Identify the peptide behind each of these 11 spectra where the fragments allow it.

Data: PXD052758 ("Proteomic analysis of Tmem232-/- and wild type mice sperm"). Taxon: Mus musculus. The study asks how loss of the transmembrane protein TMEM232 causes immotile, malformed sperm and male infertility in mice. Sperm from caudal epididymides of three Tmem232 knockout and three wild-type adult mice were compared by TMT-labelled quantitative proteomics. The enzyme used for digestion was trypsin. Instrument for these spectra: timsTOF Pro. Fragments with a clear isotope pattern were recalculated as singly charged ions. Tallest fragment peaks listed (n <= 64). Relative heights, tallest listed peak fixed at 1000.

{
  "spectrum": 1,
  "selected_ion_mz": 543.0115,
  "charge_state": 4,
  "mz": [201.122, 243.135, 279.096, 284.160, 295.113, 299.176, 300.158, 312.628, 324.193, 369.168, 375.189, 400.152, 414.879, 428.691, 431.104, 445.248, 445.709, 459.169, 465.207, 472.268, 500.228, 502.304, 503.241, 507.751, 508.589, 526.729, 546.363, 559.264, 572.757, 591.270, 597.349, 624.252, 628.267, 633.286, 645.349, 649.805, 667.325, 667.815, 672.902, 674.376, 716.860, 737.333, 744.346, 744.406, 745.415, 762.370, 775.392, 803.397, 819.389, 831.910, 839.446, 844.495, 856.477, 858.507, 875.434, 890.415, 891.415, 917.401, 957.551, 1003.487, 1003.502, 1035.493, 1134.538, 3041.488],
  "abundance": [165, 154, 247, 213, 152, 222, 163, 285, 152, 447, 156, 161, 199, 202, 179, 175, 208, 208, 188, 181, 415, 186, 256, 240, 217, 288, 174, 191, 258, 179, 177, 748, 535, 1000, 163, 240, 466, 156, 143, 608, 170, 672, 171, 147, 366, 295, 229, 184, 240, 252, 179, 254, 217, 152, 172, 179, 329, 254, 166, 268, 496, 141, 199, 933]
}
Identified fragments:
m/z 312.63: b5^2
m/z 369.17: b6^2
m/z 445.71: y7^2
m/z 459.17: internal EEAE
m/z 559.26: y9-NH3^2
m/z 624.25: b5
m/z 633.29: y5
m/z 667.33: y11^2
m/z 716.86: y12^2
m/z 737.33: b6
m/z 744.35: y6-NH3
m/z 890.42: y7
m/z 1003.50: y8
m/z 1035.49: b9
m/z 1134.54: y9
Interpretation: HAHYDLVAQMLEKEEAER
Conf.: fairly high
Could also be: none
Species: Mus musculus

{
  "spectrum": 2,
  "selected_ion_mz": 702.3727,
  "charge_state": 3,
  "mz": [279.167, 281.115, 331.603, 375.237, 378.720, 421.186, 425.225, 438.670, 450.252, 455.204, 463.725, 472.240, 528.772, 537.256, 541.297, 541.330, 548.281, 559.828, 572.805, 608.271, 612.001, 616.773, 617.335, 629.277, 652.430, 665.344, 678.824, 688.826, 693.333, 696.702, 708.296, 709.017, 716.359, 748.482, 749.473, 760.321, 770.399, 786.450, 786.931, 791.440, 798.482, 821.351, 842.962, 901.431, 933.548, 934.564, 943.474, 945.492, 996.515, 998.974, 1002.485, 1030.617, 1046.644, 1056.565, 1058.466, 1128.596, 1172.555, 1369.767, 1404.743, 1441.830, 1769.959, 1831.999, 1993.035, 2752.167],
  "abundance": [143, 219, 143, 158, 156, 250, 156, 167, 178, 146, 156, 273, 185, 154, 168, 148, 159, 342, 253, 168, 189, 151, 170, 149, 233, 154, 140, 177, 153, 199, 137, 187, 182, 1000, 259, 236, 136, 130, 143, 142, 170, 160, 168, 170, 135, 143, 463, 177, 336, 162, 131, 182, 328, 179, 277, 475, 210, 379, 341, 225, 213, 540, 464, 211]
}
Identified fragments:
m/z 421.19: b3
m/z 696.70: precursor-NH3^3
m/z 748.48: y6
m/z 842.96: y15^2
m/z 996.52: y17^2
m/z 1046.64: y9
m/z 1172.56: b10
m/z 1369.77: y12
m/z 1832.00: y16
Interpretation: IC[+57.0215]FLMAHDALNAPLHILR
Conf.: fairly high
Could also be: none
Species: Mus musculus

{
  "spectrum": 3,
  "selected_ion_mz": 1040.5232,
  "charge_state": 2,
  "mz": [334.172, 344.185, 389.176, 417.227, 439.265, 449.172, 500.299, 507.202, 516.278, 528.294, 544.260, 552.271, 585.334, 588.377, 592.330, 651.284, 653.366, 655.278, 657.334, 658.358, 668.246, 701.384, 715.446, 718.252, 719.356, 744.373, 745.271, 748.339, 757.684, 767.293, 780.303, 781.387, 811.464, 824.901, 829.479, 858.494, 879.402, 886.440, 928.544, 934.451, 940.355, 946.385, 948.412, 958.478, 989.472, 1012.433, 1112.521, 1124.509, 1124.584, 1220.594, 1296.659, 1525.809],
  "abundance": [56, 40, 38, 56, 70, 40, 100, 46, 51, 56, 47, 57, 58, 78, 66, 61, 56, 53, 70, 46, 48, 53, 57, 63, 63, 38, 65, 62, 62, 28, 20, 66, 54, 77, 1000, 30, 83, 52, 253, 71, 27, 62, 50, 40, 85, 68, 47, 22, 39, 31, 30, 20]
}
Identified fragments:
m/z 588.38: y5
m/z 592.33: y11-H2O^2
m/z 719.36: b6
m/z 811.46: y8-H2O
m/z 829.48: y8
m/z 879.40: b7
m/z 928.54: y9
m/z 934.45: y16^2
Interpretation: VLVEDYC[+57.0215]C[+57.0215]LVPGSVQTLK
Conf.: fairly high
Could also be: none
Species: Mus musculus

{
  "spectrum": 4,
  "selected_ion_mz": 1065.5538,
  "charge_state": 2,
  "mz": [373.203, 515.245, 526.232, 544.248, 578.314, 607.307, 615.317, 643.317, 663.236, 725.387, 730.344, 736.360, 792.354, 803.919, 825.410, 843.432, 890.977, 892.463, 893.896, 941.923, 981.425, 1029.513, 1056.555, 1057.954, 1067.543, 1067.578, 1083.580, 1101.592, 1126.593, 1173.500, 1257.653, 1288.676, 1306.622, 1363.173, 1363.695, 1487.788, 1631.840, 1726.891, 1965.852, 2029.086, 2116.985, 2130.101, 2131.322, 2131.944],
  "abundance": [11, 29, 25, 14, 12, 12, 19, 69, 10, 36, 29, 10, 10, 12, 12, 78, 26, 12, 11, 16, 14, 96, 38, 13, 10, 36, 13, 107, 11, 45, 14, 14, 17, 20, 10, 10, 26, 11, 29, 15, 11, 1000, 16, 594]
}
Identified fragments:
m/z 526.23: b5-H2O
m/z 544.25: b5
m/z 607.31: y5
m/z 643.32: b6
m/z 730.34: b7
m/z 803.92: b15-H2O^2
m/z 843.43: b8
m/z 1029.51: b9
m/z 1056.56: precursor-H2O^2
m/z 1083.58: y10-H2O
m/z 1101.59: y10
m/z 1487.79: y13
m/z 2130.10: precursor
Interpretation: HGVSYVSLWPGLVQTEMVK
Conf.: fairly high
Could also be: none
Species: Mus musculus

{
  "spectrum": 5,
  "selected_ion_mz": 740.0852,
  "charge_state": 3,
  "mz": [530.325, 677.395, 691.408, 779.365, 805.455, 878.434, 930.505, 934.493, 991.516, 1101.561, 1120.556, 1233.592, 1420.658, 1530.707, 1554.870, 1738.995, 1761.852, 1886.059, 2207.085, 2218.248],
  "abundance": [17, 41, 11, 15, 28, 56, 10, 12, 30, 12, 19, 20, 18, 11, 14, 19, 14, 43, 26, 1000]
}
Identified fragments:
m/z 1554.87: b15
m/z 1739.00: b17
m/z 1886.06: b18
m/z 2218.25: precursor
Interpretation: RRPILPPTSPSPSPALAFWK
Conf.: low
Could also be: none

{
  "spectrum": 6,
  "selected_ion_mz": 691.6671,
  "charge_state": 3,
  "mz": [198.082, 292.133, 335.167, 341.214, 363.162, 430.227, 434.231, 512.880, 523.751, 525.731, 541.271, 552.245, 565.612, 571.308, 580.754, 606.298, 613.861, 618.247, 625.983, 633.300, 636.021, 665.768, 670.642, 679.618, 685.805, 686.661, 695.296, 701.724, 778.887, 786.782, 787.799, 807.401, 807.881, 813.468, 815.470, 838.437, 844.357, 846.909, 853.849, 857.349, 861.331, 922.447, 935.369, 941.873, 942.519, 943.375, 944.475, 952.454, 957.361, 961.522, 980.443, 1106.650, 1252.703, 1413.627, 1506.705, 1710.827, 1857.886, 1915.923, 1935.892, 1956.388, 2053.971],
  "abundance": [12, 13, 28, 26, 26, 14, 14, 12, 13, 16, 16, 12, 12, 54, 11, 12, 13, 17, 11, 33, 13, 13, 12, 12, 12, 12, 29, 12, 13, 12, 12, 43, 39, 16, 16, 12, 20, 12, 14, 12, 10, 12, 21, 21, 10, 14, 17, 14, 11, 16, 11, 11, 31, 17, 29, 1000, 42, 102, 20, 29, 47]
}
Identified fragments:
m/z 341.21: y3
m/z 363.16: b4
m/z 541.27: internal PGETR
m/z 778.89: y13^2
m/z 807.40: y14^2
m/z 846.91: y15-H2O^2
m/z 1710.83: y15
m/z 1857.89: y16
Interpretation: ASGFPGETRPSIWGEC[+57.0215]PPK
Conf.: fairly high
Could also be: none
Species: Mus musculus

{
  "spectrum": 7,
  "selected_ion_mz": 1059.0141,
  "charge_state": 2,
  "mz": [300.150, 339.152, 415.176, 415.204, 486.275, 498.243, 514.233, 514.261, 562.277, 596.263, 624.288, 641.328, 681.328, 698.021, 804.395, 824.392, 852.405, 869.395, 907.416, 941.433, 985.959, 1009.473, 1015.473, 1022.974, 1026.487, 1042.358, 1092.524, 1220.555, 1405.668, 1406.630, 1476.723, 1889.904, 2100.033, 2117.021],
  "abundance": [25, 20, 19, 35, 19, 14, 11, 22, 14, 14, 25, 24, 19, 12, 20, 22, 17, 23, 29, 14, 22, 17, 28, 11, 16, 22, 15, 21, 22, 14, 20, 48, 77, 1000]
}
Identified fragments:
m/z 300.15: b3
m/z 624.29: b6-NH3
m/z 641.33: b6
m/z 852.41: y16^2
m/z 985.96: b19^2
m/z 1009.47: y19^2
m/z 1026.49: b11
m/z 1220.56: y10
m/z 1405.67: y13
m/z 1476.72: y14
m/z 2117.02: precursor
Interpretation: VEANVQAGAGEGKWEESEVK
Conf.: fairly high
Could also be: none
Species: Mus musculus

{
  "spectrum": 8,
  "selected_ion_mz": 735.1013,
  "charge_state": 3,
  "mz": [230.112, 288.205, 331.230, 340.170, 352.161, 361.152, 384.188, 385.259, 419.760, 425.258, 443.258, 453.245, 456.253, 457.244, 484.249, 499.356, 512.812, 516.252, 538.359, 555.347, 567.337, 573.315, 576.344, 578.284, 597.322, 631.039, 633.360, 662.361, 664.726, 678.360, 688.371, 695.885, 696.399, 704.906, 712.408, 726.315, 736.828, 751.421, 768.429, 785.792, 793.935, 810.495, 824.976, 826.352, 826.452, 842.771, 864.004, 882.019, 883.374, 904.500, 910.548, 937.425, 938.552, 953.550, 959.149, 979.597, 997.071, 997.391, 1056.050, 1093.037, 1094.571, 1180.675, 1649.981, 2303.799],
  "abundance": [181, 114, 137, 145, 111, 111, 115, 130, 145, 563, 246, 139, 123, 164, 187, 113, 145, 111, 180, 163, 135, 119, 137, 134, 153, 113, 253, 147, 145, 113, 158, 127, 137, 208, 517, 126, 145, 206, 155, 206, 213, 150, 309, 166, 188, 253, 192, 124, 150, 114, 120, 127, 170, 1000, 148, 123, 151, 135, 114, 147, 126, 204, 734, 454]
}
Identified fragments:
m/z 288.21: y2
m/z 425.26: y3
m/z 484.25: internal QNLQ
m/z 555.35: b5
m/z 695.89: y12-NH3^2
m/z 712.41: y6
m/z 768.43: y13^2
m/z 824.98: y14^2
m/z 910.55: b8
m/z 953.55: y8
m/z 1180.68: y10
Interpretation: LVTQIIQNLQVQISSIHIR
Conf.: fairly high
Could also be: none
Species: Mus musculus

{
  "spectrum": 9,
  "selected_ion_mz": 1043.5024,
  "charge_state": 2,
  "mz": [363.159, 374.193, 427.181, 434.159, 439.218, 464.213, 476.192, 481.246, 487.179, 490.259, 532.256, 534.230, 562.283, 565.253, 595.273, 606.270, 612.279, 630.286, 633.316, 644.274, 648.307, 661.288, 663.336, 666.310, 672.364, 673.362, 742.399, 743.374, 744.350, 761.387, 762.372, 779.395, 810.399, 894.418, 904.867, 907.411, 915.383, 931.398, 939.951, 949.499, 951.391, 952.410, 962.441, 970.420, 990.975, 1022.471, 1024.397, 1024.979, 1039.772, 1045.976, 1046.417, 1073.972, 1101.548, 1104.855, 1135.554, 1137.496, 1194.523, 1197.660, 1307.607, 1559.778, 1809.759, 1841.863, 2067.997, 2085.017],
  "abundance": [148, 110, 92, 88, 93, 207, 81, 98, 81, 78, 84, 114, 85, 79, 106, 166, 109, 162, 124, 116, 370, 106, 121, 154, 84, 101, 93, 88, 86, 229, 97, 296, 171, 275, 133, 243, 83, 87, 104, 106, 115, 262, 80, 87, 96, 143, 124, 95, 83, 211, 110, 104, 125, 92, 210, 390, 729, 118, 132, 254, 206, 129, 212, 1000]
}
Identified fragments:
m/z 464.21: internal TYQA
m/z 595.27: b5
m/z 666.31: b6
m/z 761.39: b7-H2O
m/z 762.37: b7-NH3
m/z 779.40: b7
m/z 810.40: y15^2
m/z 949.50: b9
m/z 951.39: y8
m/z 1137.50: y10
m/z 1194.52: y11
m/z 1307.61: y12
Interpretation: TTTYQALLGSVDTEQDSTR
Conf.: fairly high
Could also be: none
Species: Mus musculus

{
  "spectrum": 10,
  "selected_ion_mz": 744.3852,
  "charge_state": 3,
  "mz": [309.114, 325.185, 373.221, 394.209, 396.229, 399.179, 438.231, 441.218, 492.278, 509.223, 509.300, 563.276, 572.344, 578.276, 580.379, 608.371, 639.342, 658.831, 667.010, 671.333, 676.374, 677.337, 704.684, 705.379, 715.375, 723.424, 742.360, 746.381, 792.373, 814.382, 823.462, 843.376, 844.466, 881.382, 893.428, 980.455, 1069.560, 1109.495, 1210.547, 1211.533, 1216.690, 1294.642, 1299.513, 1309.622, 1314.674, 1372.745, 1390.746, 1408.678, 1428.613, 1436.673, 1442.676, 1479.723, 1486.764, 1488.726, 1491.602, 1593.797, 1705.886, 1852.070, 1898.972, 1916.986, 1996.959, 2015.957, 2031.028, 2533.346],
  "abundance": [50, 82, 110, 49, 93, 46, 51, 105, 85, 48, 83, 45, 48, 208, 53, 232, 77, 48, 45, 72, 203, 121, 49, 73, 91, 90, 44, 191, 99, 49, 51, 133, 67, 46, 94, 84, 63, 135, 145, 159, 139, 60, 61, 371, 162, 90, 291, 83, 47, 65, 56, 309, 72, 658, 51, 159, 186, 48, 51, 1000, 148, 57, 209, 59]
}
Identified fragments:
m/z 325.19: internal LNP
m/z 394.21: b4-H2O
m/z 441.22: y3
m/z 578.28: y4
m/z 639.34: b6
m/z 677.34: y5
m/z 715.38: y19^3
m/z 792.37: y6
m/z 823.46: b8
m/z 893.43: y7
m/z 980.46: y8
m/z 1109.50: y9
m/z 1210.55: y10
m/z 1309.62: y11
m/z 1408.68: y12
m/z 1479.72: y13
m/z 1705.89: y15
m/z 1898.97: y17-H2O
m/z 1916.99: y17
m/z 2031.03: y18
Interpretation: SLNPNLLAVVTESTDVHHER
Conf.: high
Could also be: none
Species: Mus musculus

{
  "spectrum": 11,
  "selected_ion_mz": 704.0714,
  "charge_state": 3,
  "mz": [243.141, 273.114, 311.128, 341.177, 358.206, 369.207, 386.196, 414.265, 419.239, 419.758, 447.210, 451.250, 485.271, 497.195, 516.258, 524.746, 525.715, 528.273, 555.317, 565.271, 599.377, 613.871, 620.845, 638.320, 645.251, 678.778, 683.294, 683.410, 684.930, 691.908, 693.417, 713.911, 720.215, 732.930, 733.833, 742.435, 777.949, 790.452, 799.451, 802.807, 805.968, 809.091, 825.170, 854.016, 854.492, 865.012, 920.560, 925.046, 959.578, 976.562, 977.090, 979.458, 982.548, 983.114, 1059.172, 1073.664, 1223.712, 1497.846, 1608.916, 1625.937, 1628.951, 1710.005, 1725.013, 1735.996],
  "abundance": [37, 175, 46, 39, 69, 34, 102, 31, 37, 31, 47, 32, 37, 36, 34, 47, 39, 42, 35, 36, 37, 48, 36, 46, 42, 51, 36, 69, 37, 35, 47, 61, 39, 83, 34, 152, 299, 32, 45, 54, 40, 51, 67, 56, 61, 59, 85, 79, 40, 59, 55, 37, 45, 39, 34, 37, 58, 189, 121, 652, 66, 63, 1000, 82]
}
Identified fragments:
m/z 243.14: y2-H2O
m/z 273.11: b3
m/z 358.21: a4
m/z 386.20: b4
m/z 485.27: b5
m/z 683.41: y12-NH3^2
m/z 691.91: y12^2
m/z 742.44: y13^2
m/z 777.95: y14^2
m/z 854.02: y16-H2O^2
m/z 854.49: y16-NH3^2
m/z 976.56: y18^2
m/z 982.55: b19^2
m/z 1608.92: y15-NH3
m/z 1625.94: y15
m/z 1725.01: y16
Interpretation: SANLVAATLGAILNRLRDNK
Conf.: fairly high
Could also be: none
Species: Mus musculus